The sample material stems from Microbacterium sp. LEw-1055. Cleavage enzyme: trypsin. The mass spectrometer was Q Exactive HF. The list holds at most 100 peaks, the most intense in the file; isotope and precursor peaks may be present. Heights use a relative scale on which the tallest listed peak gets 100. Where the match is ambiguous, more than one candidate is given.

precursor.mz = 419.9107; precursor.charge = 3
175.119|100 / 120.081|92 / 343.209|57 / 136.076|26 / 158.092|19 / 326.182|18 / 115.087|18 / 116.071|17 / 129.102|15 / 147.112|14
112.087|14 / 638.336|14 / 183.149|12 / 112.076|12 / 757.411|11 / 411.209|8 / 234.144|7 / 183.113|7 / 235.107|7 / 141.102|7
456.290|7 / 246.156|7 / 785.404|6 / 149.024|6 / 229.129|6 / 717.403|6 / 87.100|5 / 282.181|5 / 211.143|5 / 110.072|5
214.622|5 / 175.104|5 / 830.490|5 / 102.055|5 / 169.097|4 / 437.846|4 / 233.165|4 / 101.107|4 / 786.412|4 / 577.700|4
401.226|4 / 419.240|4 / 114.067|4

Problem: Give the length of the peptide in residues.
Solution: Residues: 11.

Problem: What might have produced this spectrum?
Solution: RRDLGGFLPAR 99%

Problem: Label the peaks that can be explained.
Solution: y(1)+ = 175.119 | y(2)+ = 246.156 | y(3)+ = 343.209 | y(4)+ = 456.290 | y(7)+ = 717.403 | y(8)+ = 830.490 | b(3)++ = 214.622 | y(1)-NH3+ = 158.092 | y(2)-NH3+ = 229.129 | y(3)-NH3+ = 326.182 | b(3)-NH3+ = 411.209 | b(6)-NH3+ = 638.336 | b(7)-NH3+ = 785.404 | internal PA-CO = 141.102 | internal PA = 169.097 | internal LP-CO = 183.149 | internal LP = 211.143 | internal LPA = 282.181 | R-NH3 immonium = 112.087 | F immonium = 120.081 | b(7)-NH3+ 13C = 786.412

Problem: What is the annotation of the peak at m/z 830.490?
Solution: The annotation at m/z 830.490 is y(8)+, which stands for the last 8 residues (LGGFLPAR), charge 1+.

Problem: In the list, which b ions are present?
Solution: b3.

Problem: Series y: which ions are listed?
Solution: y1, y2, y3, y4, y7 and y8.